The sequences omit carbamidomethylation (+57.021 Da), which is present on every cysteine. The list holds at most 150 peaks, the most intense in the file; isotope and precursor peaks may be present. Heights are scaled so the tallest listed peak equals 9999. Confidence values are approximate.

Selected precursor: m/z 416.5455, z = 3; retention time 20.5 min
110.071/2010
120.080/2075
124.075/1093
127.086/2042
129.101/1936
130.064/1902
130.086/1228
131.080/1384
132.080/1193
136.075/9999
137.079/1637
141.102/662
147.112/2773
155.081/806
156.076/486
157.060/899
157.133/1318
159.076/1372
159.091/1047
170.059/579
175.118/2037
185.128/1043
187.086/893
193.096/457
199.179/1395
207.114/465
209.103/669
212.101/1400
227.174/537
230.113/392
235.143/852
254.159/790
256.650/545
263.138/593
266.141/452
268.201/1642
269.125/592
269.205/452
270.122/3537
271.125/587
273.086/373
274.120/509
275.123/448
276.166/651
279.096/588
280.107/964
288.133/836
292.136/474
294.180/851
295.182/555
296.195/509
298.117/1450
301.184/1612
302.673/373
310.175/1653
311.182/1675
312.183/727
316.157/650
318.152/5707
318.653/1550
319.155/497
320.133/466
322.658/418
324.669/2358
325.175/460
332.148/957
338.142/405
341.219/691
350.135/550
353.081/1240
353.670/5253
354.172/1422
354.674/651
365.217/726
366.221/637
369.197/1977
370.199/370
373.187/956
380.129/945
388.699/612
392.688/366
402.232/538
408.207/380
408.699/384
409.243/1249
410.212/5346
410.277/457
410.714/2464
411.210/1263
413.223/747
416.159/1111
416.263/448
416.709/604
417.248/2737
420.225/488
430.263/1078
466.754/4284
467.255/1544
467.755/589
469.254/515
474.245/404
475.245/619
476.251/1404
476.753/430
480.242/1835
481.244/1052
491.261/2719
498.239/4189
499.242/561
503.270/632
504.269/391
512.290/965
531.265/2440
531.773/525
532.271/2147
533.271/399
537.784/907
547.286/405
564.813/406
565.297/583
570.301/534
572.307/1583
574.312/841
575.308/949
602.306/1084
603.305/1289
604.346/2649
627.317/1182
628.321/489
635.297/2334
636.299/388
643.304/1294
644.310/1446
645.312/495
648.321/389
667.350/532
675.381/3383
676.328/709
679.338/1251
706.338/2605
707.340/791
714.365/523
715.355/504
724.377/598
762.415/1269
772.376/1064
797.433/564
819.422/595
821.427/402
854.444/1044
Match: EWLLAHEGHR
Confidence: 0.99
Mods: none
Molecular formula: C56H82N18O15
Error: -4.8 ppm
Backbone bonds with an ion: 7 of 9
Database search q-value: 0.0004
Species: Homo sapiens
Precursor neutral mass: 1246.615 Da
Assigned peaks: 110.071: imm H | 159.091: imm W | 175.118: y1 | 288.133: a2 | 298.117: b2-18 | 318.152: y5^2 | 318.653: y5^2 isotope | 319.155: y5^2 2nd isotope | 320.133: internal AHE-18 | 338.142: internal AHE | 353.670: y6^2 | 354.172: y6^2 isotope | 354.674: y6^2 2nd isotope | 369.197: y3 | 370.199: y3 isotope | 410.212: y7^2 | 410.714: y7^2 isotope | 466.754: y8^2 | 467.255: y8^2 isotope | 467.755: y8^2 2nd isotope | 498.239: y4 | 499.242: y4 isotope | 635.297: y5 | 636.299: y5 isotope | 706.338: y6 | 707.340: y6 isotope | 819.422: y7
Probably mixed in: ASALACLK (2+), giving 147.112: y1 | 159.076: b2 | 230.113: b3 | 420.225: y3 | 491.261: y4 | 604.346: y5 | 675.381: y6 | 762.415: y7

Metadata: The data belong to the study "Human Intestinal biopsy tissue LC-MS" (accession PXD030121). This one is from Homo sapiens. Proteins were subjected to digestion with trypsin. Tandem mass spectra were obtained on Orbitrap Exploris 480 by means of HCD fragmentation.